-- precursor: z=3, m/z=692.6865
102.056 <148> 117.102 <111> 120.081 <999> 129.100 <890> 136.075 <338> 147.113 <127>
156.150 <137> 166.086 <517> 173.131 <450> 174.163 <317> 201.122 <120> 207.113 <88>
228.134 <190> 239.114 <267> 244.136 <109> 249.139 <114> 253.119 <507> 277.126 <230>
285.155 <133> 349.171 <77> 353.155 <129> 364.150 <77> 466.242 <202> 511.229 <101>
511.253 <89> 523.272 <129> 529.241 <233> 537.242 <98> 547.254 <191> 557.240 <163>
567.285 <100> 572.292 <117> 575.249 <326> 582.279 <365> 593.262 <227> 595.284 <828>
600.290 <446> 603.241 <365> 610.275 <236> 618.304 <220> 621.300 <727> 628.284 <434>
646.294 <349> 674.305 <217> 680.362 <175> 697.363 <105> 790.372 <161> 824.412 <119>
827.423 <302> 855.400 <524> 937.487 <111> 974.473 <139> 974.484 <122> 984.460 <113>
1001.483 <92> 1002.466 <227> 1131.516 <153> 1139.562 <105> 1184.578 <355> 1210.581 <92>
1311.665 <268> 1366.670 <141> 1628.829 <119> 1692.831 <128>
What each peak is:
m/z 147.113: y1
m/z 349.171: y3
m/z 824.412: y7
m/z 937.487: y8
m/z 790.372: y14(2+)
m/z 1692.831: y15
m/z 228.134: b2
m/z 285.155: b3
m/z 1139.562: b11
m/z 1366.670: b13
m/z 166.086: y3-18(2+)
m/z 1628.829: y15-64
m/z 618.304: b12-17(2+)
m/z 102.056: E immonium
m/z 120.081: F immonium
Putative IDs:
1. VQGVIGEAM[Oxidation]THINTLFSDK, 0.99
Molecular formula: C90H146N24O30S | Calculated monoisotopic mass: 2075.0357 Da | Error: +0.9 ppm | Bonds covered: 9 of 18 | Observed mass: 2075.038 Da

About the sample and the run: Proteins were cut into peptides with trypsin.